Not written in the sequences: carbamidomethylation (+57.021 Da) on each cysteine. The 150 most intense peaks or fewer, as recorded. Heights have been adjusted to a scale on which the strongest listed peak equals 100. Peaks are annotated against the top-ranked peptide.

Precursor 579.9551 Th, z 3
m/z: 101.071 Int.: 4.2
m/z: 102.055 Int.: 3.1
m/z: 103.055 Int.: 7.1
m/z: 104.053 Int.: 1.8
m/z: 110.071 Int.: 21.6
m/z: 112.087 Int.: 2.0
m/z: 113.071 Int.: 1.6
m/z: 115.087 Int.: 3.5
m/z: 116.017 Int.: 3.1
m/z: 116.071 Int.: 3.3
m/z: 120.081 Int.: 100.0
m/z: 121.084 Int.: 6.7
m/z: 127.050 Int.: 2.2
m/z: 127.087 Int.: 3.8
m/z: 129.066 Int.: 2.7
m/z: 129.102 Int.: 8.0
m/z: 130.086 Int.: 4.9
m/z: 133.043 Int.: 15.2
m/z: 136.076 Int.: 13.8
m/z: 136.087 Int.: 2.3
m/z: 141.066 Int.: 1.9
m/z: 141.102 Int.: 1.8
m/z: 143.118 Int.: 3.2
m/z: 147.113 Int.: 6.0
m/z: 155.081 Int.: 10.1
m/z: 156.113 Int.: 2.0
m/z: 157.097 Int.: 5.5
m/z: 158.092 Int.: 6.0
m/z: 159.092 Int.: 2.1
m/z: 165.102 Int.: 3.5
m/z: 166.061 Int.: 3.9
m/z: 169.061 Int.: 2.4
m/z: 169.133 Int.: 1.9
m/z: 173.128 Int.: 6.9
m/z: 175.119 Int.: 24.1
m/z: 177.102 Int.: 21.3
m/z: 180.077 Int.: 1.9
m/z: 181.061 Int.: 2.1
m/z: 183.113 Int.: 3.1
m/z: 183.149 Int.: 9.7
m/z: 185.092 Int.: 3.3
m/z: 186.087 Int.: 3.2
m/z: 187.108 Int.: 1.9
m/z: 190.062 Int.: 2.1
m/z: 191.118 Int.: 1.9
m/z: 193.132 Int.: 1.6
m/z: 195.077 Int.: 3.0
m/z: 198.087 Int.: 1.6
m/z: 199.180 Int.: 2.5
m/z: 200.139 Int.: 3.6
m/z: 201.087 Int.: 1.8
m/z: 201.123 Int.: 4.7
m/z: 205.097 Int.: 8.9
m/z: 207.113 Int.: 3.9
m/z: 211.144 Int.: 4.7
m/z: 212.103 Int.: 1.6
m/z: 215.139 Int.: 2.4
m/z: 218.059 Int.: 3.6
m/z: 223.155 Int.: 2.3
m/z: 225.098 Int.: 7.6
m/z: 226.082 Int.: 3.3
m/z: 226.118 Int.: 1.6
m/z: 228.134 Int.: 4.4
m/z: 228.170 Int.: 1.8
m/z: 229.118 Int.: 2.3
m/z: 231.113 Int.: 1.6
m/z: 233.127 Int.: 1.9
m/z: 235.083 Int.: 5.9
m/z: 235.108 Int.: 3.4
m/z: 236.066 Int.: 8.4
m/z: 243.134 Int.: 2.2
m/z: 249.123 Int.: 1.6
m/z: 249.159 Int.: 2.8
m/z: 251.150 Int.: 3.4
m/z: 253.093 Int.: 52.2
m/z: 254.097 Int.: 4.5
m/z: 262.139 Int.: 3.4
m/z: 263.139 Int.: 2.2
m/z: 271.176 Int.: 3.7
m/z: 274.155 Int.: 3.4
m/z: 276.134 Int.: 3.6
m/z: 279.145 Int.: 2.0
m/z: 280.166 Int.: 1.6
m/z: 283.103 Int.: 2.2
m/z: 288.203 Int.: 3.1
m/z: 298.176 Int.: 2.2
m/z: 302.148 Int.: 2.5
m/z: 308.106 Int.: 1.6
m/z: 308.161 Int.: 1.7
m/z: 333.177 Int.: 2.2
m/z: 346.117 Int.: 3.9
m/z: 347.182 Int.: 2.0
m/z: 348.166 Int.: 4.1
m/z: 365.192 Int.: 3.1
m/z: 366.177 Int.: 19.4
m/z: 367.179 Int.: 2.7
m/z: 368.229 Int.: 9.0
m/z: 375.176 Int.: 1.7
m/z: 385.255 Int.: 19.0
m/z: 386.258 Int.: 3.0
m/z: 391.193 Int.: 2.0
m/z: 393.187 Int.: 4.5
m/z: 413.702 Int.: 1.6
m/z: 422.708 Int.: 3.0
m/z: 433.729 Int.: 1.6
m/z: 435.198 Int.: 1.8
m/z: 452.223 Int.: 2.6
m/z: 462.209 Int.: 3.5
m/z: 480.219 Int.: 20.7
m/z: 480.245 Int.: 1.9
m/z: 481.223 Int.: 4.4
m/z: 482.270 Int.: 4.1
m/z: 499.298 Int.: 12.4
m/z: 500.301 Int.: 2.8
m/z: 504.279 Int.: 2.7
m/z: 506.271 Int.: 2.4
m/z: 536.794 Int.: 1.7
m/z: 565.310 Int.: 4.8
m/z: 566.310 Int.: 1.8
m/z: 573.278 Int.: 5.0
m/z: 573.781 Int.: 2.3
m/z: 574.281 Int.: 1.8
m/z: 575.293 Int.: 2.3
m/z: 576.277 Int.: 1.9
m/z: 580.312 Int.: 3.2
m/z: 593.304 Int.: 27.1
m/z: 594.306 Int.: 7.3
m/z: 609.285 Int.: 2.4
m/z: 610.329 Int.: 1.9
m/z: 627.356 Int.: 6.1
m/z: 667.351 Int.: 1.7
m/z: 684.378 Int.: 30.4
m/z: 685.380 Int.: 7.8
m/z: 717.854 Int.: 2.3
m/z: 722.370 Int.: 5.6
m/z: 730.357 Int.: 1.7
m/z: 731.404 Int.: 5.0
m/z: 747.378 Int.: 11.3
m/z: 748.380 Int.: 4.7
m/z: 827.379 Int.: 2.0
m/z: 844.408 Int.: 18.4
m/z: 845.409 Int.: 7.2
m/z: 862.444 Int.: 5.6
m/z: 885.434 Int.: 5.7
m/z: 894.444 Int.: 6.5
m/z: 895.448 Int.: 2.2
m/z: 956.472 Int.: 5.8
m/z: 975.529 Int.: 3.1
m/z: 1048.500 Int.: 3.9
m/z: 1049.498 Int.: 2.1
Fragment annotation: 101.071 is imm. Q, 110.071 is imm. H, 112.087 is imm. R-NH3, 120.081 is imm. F, 121.084 is imm. F M+1, 127.050 is b2++, 127.087 is internal-PG-CO, 133.043 is imm. C(cam), 155.081 is internal-PG, 158.092 is y1-NH3, 175.119 is y1, 183.149 is internal-LP-CO, 186.087 is internal-GQ, 193.132 is y3++, 200.139 is internal-IN-CO, 211.144 is internal-LP, 212.103 is internal-NP, 218.059 is internal-CG, 223.155 is internal-HI-CO, 225.098 is a2, 228.134 is internal-IN, 235.083 is b2-H2O, 251.150 is internal-HI, 253.093 is b2, 254.097 is b2 M+1, 271.176 is y2-NH3, 288.203 is y2, 302.148 is internal-PGF, 308.106 is internal-FC, 346.117 is internal-CGQ, 348.166 is b3-H2O, 365.192 is internal-HIN, 366.177 is b3, 367.179 is b3 M+1, 368.229 is y3-NH3, 385.255 is y3, 386.258 is y3 M+1, 422.708 is y7++, 452.223 is a4, 462.209 is b4-H2O, 480.219 is b4, 481.223 is b4 M+1, 482.270 is y4-NH3, 499.298 is y4, 500.301 is y4 M+1, 565.310 is a5, 566.310 is a5 M+1, 573.278 is y10++, 573.781 is y10++ M+1, 574.281 is y10++ M+2, 575.293 is b5-H2O, 576.277 is b5-NH3, 593.304 is b5, 594.306 is b5 M+1, 610.329 is y5-NH3, 627.356 is y5, 667.351 is y6-NH3, 684.378 is y6, 685.380 is y6 M+1, 730.357 is b7-NH3, 747.378 is b7, 748.380 is b7 M+1, 827.379 is y7-NH3, 844.408 is y7, 845.409 is y7 M+1, 894.444 is b8, 895.448 is b8 M+1, 1048.500 is y9, 1049.498 is y9 M+1
Leading candidate: DHINLPGFCGQNPLR
Assignment confidence: confident
Lower-ranked matches: nothing close
Modifications: only the fixed ones
Chemical formula: C75H116N24O22S
Theoretical neutral mass: 1736.8417 Da
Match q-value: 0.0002
Order taken from the database: D1-H2
Likely interfering peptide: GFAYIEFADK, 2+, precursor 580.79. Ions: 147.113 is y1, 205.097 is b2, 262.139 is y2, 276.134 is b3, 333.177 is y3, 480.245 is y4, 609.285 is y5, 722.370 is y6, 885.434 is y7, 956.472 is y8

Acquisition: Protease for the digest: trypsin. Spectra were acquired by HCD fragmentation; the instrument was Q Exactive.